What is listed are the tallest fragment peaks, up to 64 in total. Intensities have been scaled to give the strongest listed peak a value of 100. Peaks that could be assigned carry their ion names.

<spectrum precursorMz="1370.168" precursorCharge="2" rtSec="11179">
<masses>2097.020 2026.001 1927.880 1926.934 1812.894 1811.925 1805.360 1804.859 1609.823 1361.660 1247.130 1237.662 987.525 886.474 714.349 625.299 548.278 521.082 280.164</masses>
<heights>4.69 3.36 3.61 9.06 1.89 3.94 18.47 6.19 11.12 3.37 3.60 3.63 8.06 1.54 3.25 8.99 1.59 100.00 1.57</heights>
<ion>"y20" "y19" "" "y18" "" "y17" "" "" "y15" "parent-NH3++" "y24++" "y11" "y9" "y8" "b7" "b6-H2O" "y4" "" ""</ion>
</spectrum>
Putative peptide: DMPVTVAVDSN[+0.9840]GESVHITGPALWQSK
Est. probability: 0.45
Lower-ranked matches: DMPVTVAVDSN[+0.9840]GESVHITGPAIWQSK [0.45]
Mass alone cannot separate the I and L versions.
Observed mass: 2738.321 Da

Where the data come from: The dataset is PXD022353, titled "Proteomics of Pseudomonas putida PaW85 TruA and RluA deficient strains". Derived from Pseudomonas putida KT2440. Experimental condition: strain: PaW85 (KT2440 isogenic); material: whole cells; genotype: wild type; medium: M9 glucose + casamino acids; time: mid-log phase. Digestion was done with trypsin. Mass spectrometer used: LTQ Orbitrap XL.